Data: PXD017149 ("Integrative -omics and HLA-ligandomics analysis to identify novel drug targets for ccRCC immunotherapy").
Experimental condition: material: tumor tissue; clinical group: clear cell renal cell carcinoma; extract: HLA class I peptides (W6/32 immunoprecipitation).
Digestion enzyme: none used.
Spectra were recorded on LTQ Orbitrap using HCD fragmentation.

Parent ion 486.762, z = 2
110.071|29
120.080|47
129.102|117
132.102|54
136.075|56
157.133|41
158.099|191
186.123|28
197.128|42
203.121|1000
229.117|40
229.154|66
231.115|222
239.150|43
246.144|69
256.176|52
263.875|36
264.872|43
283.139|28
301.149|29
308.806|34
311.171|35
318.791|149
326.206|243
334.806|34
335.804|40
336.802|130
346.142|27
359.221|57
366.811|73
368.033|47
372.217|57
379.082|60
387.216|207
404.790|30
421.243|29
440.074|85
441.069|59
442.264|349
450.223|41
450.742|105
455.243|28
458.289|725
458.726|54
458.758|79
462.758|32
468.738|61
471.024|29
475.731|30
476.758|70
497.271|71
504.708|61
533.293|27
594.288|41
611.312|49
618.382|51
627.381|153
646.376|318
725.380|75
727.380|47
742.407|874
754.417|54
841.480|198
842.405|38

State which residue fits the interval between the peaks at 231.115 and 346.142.
The step is 115.027; aspartate (D) has residue mass 115.027 and matches it.

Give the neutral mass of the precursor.
Neutral mass: 971.509 Da; formula: (m/z − 1.00728) × 2.

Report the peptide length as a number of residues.
Peptide length = 9 residues.

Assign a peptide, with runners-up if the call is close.
MVDGKPVNL
Posterior probability: 0.99

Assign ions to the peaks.
203.12 a(2); 742.41 y(7); 442.26 y(4); 231.12 b(2); 841.48 y(8); 627.38 y(6); 725.38 y(7)-NH3; 246.14 y(2); 132.10 y(1); 727.38 b(7); 197.13 internal-PV; 229.12 y(2)-NH3; 311.17 internal-PVN; 421.24 y(8)^2; 301.15 internal-DGK; 186.12 internal-GK; 346.14 b(3)

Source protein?
Ras-related C3 botulinum toxin substrate 1 (RAC1, P63000), residues 45 to 53 (not unique: other genes encoding it, 1).

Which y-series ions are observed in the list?
y1, y2, y4, y6, y7 and y8.